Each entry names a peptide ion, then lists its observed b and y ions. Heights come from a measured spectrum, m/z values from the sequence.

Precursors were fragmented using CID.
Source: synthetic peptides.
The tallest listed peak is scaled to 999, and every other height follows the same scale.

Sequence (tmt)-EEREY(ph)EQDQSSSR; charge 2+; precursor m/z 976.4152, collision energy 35
349.183 (10) <y3>
359.213 (160) <b1>
436.215 (60) <y4>
488.255 (170) <b2>
564.274 (959) <y5>
573.239 (10) <b6++>
644.357 (110) <b3>
654.741 (10) <y10++>
679.301 (110) <y6>
732.791 (40) <y11++>
758.811 (80) <b9++>
773.399 (120) <b4>
797.312 (70) <y12++>
802.327 (20) <b10++>
807.359 (140) <y7>
889.359 (200) <b12++>
936.402 (879) <y8>
1145.471 (80) <b6>
1179.431 (60) <y9>
1273.530 (90) <b7>
1308.474 (599) <y10>
1388.557 (999) <b8>
1464.575 (100) <y11>
1516.615 (80) <b9>
1593.618 (50) <y12>

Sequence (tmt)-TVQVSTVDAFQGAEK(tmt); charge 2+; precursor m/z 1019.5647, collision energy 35
331.218 (90) <b1>
376.276 (160) <y1>
430.286 (170) <b2>
505.318 (90) <y2>
558.345 (490) <b3>
576.355 (70) <y3>
633.377 (260) <y4>
657.413 (340) <b4>
744.445 (300) <b5>
761.435 (110) <y5>
845.493 (150) <b6>
908.504 (240) <y6>
944.561 (190) <b7>
979.541 (999) <y7>
1059.588 (779) <b8>
1094.568 (470) <y8>
1130.625 (180) <b9>
1193.636 (190) <y9>
1277.694 (150) <b10>
1294.684 (220) <y10>
1381.716 (490) <y11>
1405.752 (120) <b11>
1462.774 (50) <b12>
1480.785 (190) <y12>
1533.811 (60) <b13>
1608.843 (100) <y13>
1662.854 (100) <b14>
1707.911 (70) <y14>

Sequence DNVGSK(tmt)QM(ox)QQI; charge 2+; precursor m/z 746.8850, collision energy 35
230.077 (30) <b2>
260.160 (30) <y2>
329.146 (20) <b3>
386.167 (20) <b4>
388.219 (40) <y3>
473.199 (20) <b5>
535.254 (80) <y4>
553.279 (10) <b8++>
554.305 (30) <y7++>
582.816 (240) <y8++>
617.308 (90) <b9++>
632.350 (380) <y9++>
663.313 (210) <y5>
681.338 (999) <b10++>
689.372 (70) <y10++>
830.457 (220) <b6>
958.516 (160) <b7>
1020.571 (70) <y6>
1105.551 (150) <b8>
1107.603 (80) <y7>
1164.624 (110) <y8>
1233.609 (160) <b9>

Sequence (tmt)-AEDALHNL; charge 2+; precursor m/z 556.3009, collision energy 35
246.145 (60) <y2>
301.207 (30) <b1>
383.204 (210) <y3>
406.201 (20) <y7++>
430.250 (50) <b2>
433.732 (999) <b6++>
490.754 (609) <b7++>
496.288 (180) <y4>
545.277 (470) <b3>
567.325 (90) <y5>
616.314 (120) <b4>
682.352 (10) <y6>
729.398 (639) <b5>
811.394 (10) <y7>
866.457 (140) <b6>

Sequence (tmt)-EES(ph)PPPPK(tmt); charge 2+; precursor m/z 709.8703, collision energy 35
359.213 (40) <b1>
376.276 (80) <y1>
473.328 (40) <y2>
488.255 (70) <b2>
570.381 (250) <y3>
655.254 (60) <b3>
667.434 (90) <y4>
764.487 (999) <y5>

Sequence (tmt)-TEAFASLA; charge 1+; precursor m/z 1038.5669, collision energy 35
331.218 (42) <b1>
460.260 (229) <b2>
531.298 (354) <b3>
678.366 (624) <b4>
749.403 (853) <b5>
836.435 (999) <b6>
949.519 (666) <b7>

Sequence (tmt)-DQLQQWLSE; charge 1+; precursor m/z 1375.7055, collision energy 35
473.256 (150) <b2>
586.340 (220) <b3>
714.398 (509) <b4>
842.457 (919) <b5>
1028.536 (979) <b6>
1031.516 (20) <y8>
1141.620 (999) <b7>
1228.652 (430) <b8>

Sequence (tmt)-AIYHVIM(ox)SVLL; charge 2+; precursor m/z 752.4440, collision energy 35
407.245 (29) <b5++>
463.787 (57) <b6++>
537.304 (228) <b7++>
577.355 (43) <b3>
578.322 (29) <y5>
580.820 (228) <b8++>
630.355 (428) <b9++>
686.897 (999) <b10++>
691.406 (29) <y6>
714.414 (43) <b4>
813.482 (86) <b5>
926.566 (86) <b6>
927.533 (43) <y8>

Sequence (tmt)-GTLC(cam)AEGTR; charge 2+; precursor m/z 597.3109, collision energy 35
175.119 (80) <y1>
231.619 (10) <y4++>
276.167 (20) <y2>
287.192 (60) <b1>
333.188 (549) <y3>
388.239 (110) <b2>
403.695 (10) <y7++>
462.231 (50) <y4>
501.323 (190) <b3>
533.268 (190) <y5>
661.354 (270) <b4>
693.298 (130) <y6>
732.391 (280) <b5>
806.383 (110) <y7>
861.434 (999) <b6>
907.430 (100) <y8>
918.455 (160) <b7>
1019.503 (210) <b8>

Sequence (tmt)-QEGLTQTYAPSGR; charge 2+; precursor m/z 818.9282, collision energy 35
319.172 (10) <y3>
358.229 (280) <b1>
376.190 (10) <y7++>
416.225 (350) <y4>
487.271 (649) <b2>
544.293 (200) <b3>
650.326 (180) <y6>
657.377 (300) <b4>
751.373 (220) <y7>
758.425 (170) <b5>
879.432 (160) <y8>
886.483 (190) <b6>
980.480 (360) <y9>
987.531 (190) <b7>
1093.564 (100) <y10>
1150.594 (999) <b8>
1221.631 (719) <b9>
1279.628 (390) <y12>
1405.716 (10) <b11>
1462.738 (100) <b12>

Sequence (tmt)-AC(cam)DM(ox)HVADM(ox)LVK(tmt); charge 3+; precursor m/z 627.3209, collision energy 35
376.276 (736) <y1>
430.683 (894) <b5++>
475.344 (736) <y2>
480.217 (841) <b6++>
510.802 (158) <y7++>
515.736 (579) <b7++>
573.250 (999) <b8++>
576.265 (683) <b3>
579.331 (105) <y8++>
588.428 (368) <y3>
646.767 (683) <b9++>
652.849 (421) <y9++>
703.309 (736) <b10++>
723.300 (210) <b4>
735.464 (368) <y4>
752.843 (421) <b11++>
850.491 (263) <y5>
860.359 (263) <b5>
921.528 (736) <y6>
959.428 (53) <b6>
1020.596 (105) <y7>

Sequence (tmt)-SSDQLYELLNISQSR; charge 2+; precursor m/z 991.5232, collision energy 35
317.202 (50) <b1>
404.234 (50) <b2>
477.242 (125) <y4>
519.261 (999) <b3>
530.293 (25) <y9++>
590.326 (100) <y5>
647.320 (250) <b4>
668.367 (50) <y11++>
704.369 (325) <y6>
732.396 (75) <y12++>
760.404 (375) <b5>
789.910 (100) <y13++>
817.453 (325) <y7>
833.426 (125) <y14++>
923.467 (300) <b6>
930.537 (450) <y8>
1052.510 (450) <b7>
1059.579 (225) <y9>
1165.594 (350) <b8>
1222.643 (425) <y10>
1278.678 (300) <b9>
1335.727 (175) <y11>
1392.721 (325) <b10>
1463.785 (974) <y12>
1505.805 (150) <b11>
1578.812 (100) <y13>
1592.837 (50) <b12>
1665.844 (125) <y14>
1807.927 (150) <b14>

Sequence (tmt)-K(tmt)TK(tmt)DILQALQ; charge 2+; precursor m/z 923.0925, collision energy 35
587.428 (40) <b1>
637.426 (150) <b5++>
685.424 (20) <y6>
688.476 (20) <b2>
693.968 (170) <b6++>
757.997 (999) <b7++>
793.516 (929) <b8++>
800.451 (10) <y7>
850.058 (869) <b9++>
1045.734 (20) <b3>
1157.709 (20) <y8>
1160.761 (150) <b4>
1258.757 (40) <y9>
1273.845 (40) <b5>
1386.929 (40) <b6>
1514.987 (20) <b7>